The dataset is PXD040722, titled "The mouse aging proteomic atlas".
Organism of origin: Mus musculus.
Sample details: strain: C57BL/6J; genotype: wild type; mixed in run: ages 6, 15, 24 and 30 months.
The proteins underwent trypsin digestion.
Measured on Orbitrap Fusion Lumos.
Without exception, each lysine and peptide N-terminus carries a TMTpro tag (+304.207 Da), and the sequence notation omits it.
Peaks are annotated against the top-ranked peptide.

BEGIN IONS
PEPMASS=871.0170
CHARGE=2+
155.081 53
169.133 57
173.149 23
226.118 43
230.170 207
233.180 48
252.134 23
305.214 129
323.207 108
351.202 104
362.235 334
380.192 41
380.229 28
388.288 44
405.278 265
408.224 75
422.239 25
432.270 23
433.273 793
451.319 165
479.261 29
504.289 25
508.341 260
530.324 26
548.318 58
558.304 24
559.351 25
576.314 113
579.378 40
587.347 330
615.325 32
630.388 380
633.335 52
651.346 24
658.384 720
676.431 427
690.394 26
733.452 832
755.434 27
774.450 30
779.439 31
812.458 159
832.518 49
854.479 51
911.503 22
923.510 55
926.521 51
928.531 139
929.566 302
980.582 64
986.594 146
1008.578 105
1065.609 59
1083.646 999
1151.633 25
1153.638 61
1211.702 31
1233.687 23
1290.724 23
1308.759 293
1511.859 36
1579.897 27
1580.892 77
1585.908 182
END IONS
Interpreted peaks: [(451.319, "y1"), (508.341, "y2"), (579.378, "y3"), (676.431, "y4"), (733.452, "y5"), (832.518, "y6"), (929.566, "y7"), (986.594, "y8"), (1083.646, "y9"), (1211.702, "y11"), (1308.759, "y12"), (362.235, "b1"), (433.273, "b2"), (530.324, "b3"), (587.347, "b4"), (658.384, "b5"), (755.434, "b6"), (812.458, "b7"), (1008.578, "b9"), (1065.609, "b10"), (1233.687, "b12"), (405.278, "a2"), (559.351, "a4"), (630.388, "a5"), (980.582, "a9"), (155.081, "int(PG)"), (226.118, "int(APG)"), (252.134, "int(PGP)"), (351.202, "int(PGPV)"), (380.192, "int(PGAPG)"), (408.224, "int(PGPVG)"), (422.239, "int(PVGPA)"), (479.261, "int(PVGPAG)"), (305.214, "cleaved tag")]
Possible sequences:
- GAPGAPGPVGPAGK, probability 0.99
Modified residues: only the fixed ones
Formula: C66[13C]14H131N17[15N]4O21
Theoretical neutral mass: 1740.0179 Da
Error: +0.9 ppm
Cleavages seen: 13 of 13
Source protein: Collagen alpha-1(I) chain (Col1a1, P11087)